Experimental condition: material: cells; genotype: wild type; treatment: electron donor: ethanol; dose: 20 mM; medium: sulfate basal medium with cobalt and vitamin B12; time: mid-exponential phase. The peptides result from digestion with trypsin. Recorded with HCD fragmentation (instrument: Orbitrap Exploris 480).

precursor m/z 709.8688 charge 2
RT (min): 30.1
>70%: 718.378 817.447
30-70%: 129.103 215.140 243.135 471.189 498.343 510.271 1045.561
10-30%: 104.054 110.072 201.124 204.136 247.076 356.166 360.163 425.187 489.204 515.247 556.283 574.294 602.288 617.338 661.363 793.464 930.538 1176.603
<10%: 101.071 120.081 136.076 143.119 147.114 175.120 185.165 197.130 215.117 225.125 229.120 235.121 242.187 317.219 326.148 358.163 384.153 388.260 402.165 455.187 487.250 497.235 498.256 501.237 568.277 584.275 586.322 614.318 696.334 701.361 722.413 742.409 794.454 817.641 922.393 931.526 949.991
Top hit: ELMDIVGGSEALKG (prob. 99%)
Molecular formula: C60H103N15O22S; Theoretical neutral mass: 1417.7123 Da; Precursor mass error: +7.6 ppm; Share of listed intensity explained: 63%; Neutral mass: 1417.723 Da; Residues whose order the peaks leave open: E1-L2, G8-E10, K13-G14
Fragment ions: 104.054 immonium M, 201.124 internal-DI-CO, 204.136 y2, 215.140 a2, 225.125 b2-H2O, 229.120 internal-DI, 242.187 internal-LK, 243.135 b2, 247.076 internal-MD, 317.219 y3, 356.166 b3-H2O, 360.163 internal-LMD, 388.260 y4, 471.189 b4-H2O, 489.204 b4, 574.294 a5, 584.275 b5-H2O, 586.322 y6-H2O, 602.288 b5, 661.363 y7, 701.361 b6, 718.378 y8, 817.447 y9, 930.538 y10, 1045.561 y11, 1176.603 y12
Likely also present: TSHEIQKIEVIDYEDIKALVPHEK (4+, m/z 709.38): 147.114 y1, 326.148 b3, 510.271 y4, 568.277 b5, 696.334 b6, 793.464 y7